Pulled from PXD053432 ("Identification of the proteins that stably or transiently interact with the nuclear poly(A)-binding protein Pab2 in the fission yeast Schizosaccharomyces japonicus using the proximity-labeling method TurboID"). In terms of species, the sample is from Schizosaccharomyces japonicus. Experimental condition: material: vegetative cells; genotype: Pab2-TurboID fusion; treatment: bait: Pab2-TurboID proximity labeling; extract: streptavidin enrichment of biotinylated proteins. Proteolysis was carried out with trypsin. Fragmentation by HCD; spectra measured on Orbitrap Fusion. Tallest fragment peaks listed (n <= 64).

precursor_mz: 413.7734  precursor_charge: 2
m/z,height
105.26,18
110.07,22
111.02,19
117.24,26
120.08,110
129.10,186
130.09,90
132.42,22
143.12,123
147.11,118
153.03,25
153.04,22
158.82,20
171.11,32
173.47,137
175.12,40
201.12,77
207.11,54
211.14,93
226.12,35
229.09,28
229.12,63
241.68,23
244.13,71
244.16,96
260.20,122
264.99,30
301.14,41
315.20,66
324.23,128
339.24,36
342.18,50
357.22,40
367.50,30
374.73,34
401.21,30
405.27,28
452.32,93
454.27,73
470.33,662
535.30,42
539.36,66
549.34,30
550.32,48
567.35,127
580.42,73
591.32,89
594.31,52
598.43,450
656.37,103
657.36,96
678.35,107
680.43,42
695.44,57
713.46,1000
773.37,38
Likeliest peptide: IDKPLLK
Probability correct: 0.99
Chemical formula: C39H71N9O10; Calculated mass: 825.5324 Da; Share of listed intensity explained: 66%; Order not fixed by the main ion series: none
Ions assigned: 147.11: y1+; 260.20: y2+; 470.33: y4+; 598.43: y5+; 713.46: y6+; 229.12: b2+; 454.27: b4+; 567.35: b5+; 680.43: b6+; 129.10: y1-H2O+; 130.09: y1-NH3+; 452.32: y4-H2O+; 695.44: y6-H2O+; 549.34: b5-H2O+; 550.32: b5-NH3+; 201.12: a2+; 539.36: a5+; 211.14: int. PL; 244.13: int. DK; 324.23: int. PLL